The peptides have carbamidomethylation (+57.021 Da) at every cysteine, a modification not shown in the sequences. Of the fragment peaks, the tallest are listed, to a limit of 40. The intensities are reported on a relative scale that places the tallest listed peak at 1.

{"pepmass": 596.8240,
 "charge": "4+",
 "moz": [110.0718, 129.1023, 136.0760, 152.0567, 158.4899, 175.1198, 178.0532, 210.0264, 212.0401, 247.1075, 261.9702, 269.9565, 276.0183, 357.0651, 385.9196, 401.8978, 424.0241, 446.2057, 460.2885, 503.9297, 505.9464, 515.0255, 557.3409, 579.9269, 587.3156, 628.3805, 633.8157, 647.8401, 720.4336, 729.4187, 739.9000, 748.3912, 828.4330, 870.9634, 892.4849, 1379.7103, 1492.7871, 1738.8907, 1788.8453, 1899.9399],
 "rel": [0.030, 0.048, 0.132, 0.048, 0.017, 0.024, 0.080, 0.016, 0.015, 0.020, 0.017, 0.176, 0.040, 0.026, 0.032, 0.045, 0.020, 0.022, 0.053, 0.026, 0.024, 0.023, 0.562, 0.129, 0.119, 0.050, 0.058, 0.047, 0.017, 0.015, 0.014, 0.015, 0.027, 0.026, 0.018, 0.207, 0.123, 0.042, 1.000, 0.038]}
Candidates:
#1 M(ox)AQVVDKHQVNILYTAPTAIR | 90%
Modified residues: oxidation on M1
Elemental formula: C105H174N30O31S
Calculated mass: 2383.2682 Da
Backbone bonds with an ion: 9 of 20
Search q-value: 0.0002
From protein: Acetyl-coenzyme A synthetase (acs, Q8X5T5)
Order not shown by the fragments: M1-V4, V5-N11, T18-I20
Fragment assignments:
| m/z | ion |
|---|---|
| 557.3409 | y5 |
| 1379.7103 | b12 |
| 136.0760 | imm(Y) |
| 1492.7871 | b13 |
| 633.8157 | b11^2 |
| 460.2885 | y4 |
| 628.3805 | y6 |
| 1738.8907 | b15-H2O |
| 110.0718 | imm(H) |
| 828.4330 | b14^2 |
| 175.1198 | y1 |
| 446.2057 | b4 |
| 892.4849 | y8 |
| 729.4187 | y7 |

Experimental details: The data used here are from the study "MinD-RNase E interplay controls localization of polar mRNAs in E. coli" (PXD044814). The sample analysed here came from Escherichia coli. Sample details: strain: chi1488 (minicell-producing); material: minicells (cell poles); extract: anti-GFP pull-down of MS2-GFP-bound RNA, on-bead tryptic digest. For digestion, trypsin was used. The spectra were recorded on Q Exactive Plus. Where isotope peaks gave a fragment's charge, it was converted to its singly charged m/z.